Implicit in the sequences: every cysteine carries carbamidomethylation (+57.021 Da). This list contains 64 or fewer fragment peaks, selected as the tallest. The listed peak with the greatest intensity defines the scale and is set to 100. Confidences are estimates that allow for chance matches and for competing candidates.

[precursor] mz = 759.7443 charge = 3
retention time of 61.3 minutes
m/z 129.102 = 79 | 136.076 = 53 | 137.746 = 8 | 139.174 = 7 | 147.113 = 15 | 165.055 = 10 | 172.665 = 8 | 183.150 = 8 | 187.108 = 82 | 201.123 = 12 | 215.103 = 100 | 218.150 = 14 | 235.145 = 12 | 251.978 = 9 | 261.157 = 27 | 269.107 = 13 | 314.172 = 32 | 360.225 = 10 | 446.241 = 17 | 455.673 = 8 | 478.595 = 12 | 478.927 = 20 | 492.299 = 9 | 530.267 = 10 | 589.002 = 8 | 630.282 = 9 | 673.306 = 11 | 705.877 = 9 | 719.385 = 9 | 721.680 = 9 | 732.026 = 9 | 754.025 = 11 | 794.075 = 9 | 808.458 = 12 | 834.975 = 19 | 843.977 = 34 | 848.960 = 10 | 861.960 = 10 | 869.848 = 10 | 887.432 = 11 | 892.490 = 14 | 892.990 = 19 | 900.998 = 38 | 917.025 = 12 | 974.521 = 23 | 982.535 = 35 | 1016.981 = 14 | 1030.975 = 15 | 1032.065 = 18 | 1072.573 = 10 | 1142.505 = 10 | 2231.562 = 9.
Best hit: DVVYNASNNELVRTKTLVKN [strong, 90%]
PTMs: none | Precursor mass error: -0.6 ppm | Explained intensity: 50% | Bond coverage: 7 of 19 | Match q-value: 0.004 | Measured neutral mass: 2276.211 Da
Fragment annotation: 261.157 -> y2, 360.225 -> y3, 808.458 -> y14 2+, 843.977 -> y15 2+, 900.998 -> y16 2+, 982.535 -> y17 2+, 1032.065 -> y18 2+, 215.103 -> b2, 314.172 -> b3, 834.975 -> y15-H2O 2+, 892.490 -> y16-NH3 2+, 187.108 -> a2, 136.076 -> immonium Y, 892.990 -> y16-NH3 2+ isotope

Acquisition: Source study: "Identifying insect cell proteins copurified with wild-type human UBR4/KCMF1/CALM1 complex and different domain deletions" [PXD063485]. The sample analysed here came from Trichoplusia ni. The peptides come from proteins digested with Asp-N. Fragment spectra were generated by HCD and measured on Orbitrap Exploris 480.